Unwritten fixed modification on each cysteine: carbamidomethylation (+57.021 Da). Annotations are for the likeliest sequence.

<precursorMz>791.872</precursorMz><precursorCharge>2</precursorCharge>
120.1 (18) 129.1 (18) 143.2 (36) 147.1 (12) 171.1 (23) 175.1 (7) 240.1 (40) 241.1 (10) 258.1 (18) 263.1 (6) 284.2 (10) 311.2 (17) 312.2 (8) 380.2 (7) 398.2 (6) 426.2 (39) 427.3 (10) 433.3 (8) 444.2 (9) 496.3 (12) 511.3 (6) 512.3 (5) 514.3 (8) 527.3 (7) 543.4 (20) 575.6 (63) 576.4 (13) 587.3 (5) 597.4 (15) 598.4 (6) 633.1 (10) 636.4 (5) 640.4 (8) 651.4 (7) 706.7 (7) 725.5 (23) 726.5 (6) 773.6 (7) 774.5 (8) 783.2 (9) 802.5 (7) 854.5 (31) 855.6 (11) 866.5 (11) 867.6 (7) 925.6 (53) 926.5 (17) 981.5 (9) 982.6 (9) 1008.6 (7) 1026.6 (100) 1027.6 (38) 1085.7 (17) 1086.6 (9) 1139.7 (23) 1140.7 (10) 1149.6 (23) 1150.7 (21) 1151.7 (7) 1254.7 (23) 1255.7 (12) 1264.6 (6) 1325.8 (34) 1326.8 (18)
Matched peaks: [(175.1, "y1"), (240.1, "b2-18"), (258.1, "b2"), (311.2, "b3-18"), (426.2, "b4-18"), (444.2, "b4"), (496.3, "y4"), (597.4, "y5"), (598.4, "y5 iso1"), (640.4, "b6-18"), (725.5, "y6"), (726.5, "y6 iso1"), (783.2, "precursor-18^2+"), (854.5, "y7"), (855.6, "y7 iso1"), (925.6, "y8"), (926.5, "y8 iso1"), (1008.6, "y9-18"), (1026.6, "y9"), (1027.6, "y9 iso1"), (1139.7, "y10"), (1140.7, "y10 iso1"), (1254.7, "y11"), (1255.7, "y11 iso1"), (1325.8, "y12"), (1326.8, "y12 iso1")]
Likeliest peptide: EQADITAEQTGTYR, probability 0.99
Modifications: none | Chemical formula: C65H103N19O27 | Calculated mass: 1581.7271 Da | Matched intensity: 55% | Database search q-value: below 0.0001 | Species: Toxoplasma gondii | Order not fixed by the main ion series: E1-Q2, G11-Y13

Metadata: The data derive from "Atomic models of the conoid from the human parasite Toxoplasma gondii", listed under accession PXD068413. The sample was prepared from Toxoplasma gondii. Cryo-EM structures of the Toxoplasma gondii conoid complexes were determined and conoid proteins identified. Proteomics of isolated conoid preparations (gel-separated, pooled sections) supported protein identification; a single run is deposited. Proteolysis was carried out with trypsin. Spectra were acquired on Orbitrap Eclipse. Fragment masses are of low resolution, good to about 0.5 m/z.